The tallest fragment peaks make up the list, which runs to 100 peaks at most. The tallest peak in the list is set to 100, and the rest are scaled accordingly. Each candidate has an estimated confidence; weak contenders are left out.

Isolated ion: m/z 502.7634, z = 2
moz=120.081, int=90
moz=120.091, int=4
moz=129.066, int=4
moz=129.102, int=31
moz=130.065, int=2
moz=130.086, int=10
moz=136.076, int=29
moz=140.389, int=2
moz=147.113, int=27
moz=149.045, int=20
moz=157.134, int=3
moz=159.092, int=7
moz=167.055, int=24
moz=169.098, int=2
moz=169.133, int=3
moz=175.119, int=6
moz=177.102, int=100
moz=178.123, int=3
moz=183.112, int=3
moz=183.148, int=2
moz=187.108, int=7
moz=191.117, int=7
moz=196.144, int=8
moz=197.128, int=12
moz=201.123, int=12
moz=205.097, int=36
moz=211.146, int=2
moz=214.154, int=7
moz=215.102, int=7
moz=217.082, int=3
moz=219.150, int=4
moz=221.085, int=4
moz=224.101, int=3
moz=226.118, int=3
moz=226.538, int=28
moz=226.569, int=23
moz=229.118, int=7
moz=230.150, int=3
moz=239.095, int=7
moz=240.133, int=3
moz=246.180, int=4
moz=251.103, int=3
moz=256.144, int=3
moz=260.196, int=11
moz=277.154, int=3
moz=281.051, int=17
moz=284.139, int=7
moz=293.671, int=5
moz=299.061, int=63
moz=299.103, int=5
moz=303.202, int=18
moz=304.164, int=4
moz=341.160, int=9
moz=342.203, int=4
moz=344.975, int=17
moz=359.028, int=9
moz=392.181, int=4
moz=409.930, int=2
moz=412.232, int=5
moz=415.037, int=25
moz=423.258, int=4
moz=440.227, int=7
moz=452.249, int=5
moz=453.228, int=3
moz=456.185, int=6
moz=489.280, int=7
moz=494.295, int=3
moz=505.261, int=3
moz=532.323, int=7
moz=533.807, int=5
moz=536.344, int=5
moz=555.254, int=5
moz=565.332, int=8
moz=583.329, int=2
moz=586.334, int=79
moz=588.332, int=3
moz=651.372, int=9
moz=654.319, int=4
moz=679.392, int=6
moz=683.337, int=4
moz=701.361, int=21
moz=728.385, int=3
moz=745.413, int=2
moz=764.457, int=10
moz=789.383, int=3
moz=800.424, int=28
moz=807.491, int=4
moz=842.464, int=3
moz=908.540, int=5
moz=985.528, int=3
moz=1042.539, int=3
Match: GFVDPWGVK
Probability: 99%
Competing matches: -
Mass error: -0.5 ppm
Matched intensity: 49%
Bonds covered: 7 of 8
Protein: Uncharacterized protein (Ferpe_1343, H9UD27)
Location: 784-792
Termini: one end was not made by the enzyme
What each peak is: imm(F) at 120.08; y1-H2O at 129.10; y1-NH3 at 130.09; y1 at 147.11; imm(W) at 159.09; a2 at 177.10; VD-CO internal at 187.11; b2 at 205.10; VD internal at 215.10; y2 at 246.18; PW-CO internal at 256.14; PW internal at 284.14; y5²⁺ at 293.67; y3 at 303.20; b3 at 304.16; PWG internal at 341.16; PWGV internal at 440.23; DPWG internal at 456.19; y4 at 489.28; y5 at 586.33; y6 at 701.36; y7 at 800.42

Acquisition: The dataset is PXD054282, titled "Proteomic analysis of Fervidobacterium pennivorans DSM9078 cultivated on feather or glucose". Sample from Fervidobacterium pennivorans DSM 9078. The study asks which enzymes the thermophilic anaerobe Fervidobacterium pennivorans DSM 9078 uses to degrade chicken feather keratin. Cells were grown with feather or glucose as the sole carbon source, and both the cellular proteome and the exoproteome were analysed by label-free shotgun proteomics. The sample: strain: DSM 9078; genome: CP003260. Proteolysis was carried out with trypsin. The instrument used was Orbitrap Exploris 480.